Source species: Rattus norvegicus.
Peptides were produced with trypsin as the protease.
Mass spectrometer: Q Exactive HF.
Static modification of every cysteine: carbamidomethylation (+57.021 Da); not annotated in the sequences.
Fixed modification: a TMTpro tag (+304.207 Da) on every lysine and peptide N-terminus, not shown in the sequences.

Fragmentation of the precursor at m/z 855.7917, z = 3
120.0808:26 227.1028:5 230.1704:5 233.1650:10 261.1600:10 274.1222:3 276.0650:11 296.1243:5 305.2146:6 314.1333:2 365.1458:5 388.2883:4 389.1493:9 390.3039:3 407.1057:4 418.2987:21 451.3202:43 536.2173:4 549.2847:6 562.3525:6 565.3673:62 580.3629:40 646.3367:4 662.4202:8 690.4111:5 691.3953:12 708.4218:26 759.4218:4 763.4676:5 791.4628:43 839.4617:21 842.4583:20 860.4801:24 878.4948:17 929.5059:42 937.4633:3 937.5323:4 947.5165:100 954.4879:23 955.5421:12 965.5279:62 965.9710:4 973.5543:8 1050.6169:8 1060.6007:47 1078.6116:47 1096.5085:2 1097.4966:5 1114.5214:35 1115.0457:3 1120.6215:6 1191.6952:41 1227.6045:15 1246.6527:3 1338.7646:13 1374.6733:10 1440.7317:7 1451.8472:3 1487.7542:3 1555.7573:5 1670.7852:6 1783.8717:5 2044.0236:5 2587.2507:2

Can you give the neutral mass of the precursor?
2564.353 Da, which is the difference m/z − 1.00728 multiplied by 3.

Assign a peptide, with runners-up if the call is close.
IFPESSILFLCDMQEK (near certain)

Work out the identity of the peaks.
b6-H2O (947.52), b6 (965.53), b2 (565.37), b7 (1078.61), b7-H2O (1060.60), y1 (451.32), b4 (791.46), b8 (1191.70), y2 (580.36), y6 (1114.52), y3 (708.42), imm. F (120.08), b5-H2O (860.48), y5 (954.49), b1 (418.30), y4 (839.46), b5 (878.49), y7 (1227.60), b9 (1338.76), y3-NH3 (691.40), CD internal (276.07), LF-CO internal (233.17), LF internal (261.16), y8 (1374.67), LCD internal (389.15), a7 (1050.62), b3 (662.42), cleaved tag (305.21), y2-H2O (562.35), y6-NH3 (1097.50), y3-H2O (690.41), PE internal (227.10), a4 (763.47), PES-H2O internal (296.12), FLCD internal (536.22), CDM internal (407.11), a6 (937.53), a1 (390.30), y5-NH3 (937.46), b10 (1451.85), LC internal (274.12), y9 (1487.75), y6-H2O (1096.51), PES internal (314.13)

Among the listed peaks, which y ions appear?
y1, y2, y3, y4, y5, y6, y7, y8 and y9.